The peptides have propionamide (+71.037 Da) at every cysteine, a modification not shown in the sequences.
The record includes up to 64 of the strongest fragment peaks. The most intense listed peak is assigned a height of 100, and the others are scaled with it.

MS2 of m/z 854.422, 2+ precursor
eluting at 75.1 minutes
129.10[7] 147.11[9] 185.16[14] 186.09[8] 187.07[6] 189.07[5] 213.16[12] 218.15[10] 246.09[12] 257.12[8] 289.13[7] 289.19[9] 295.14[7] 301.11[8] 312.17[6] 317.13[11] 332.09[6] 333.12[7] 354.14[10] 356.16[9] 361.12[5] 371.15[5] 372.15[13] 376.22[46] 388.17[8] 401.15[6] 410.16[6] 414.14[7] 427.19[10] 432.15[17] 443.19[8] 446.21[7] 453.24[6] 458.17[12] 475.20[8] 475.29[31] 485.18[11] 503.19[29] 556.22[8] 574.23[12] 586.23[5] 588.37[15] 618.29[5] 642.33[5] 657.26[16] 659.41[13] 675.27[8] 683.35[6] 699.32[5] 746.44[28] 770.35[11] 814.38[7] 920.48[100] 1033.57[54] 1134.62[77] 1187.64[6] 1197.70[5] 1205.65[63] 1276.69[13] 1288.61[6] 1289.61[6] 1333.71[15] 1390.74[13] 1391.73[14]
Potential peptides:
- ADMGGAATICSAIVSAAK (99%)
Mods: only the fixed ones
Share of listed intensity explained: 81%
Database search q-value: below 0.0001
From protein: Cytosol aminopeptidase (LAP3, P28838)
Location: 304-321
Organism: Homo sapiens
Neutral mass: 1706.829 Da
Peak assignments: 129.10 y1-H2O | 147.11 y1 | 185.16 internal IV-CO | 186.09 internal GGA | 187.07 b2 | 189.07 internal MG | 213.16 internal IV | 218.15 y2 | 246.09 internal MGG | 257.12 internal GGAA | 289.19 y3 | 317.13 internal MGGA | 333.12 internal CSA | 361.12 internal DMGG | 376.22 y4 | 414.14 b5-H2O | 432.15 b5 | 446.21 internal ICSA | 475.20 a6 | 475.29 y5 | 485.18 b6-H2O | 503.19 b6 | 556.22 b7-H2O | 574.23 b7 | 588.37 y6 | 657.26 b8-H2O | 659.41 y7 | 675.27 b8 | 746.44 y8 | 770.35 b9-H2O | 920.48 y9 | 1033.57 y10 | 1134.62 y11 | 1187.64 y12-H2O | 1205.65 y12 | 1276.69 y13 | 1333.71 y14 | 1390.74 y15 | 1391.73 y15 13C

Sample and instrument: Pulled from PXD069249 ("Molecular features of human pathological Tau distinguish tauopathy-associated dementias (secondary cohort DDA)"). The sample originates from Homo sapiens. The sample: material: brain tissue, Brodmann area 39; extract: sarkosyl-insoluble fraction; clinical group: Pick's disease. Digestion of the proteins employed trypsin. Fragmentation was carried out by HCD, with Q Exactive HF as the instrument.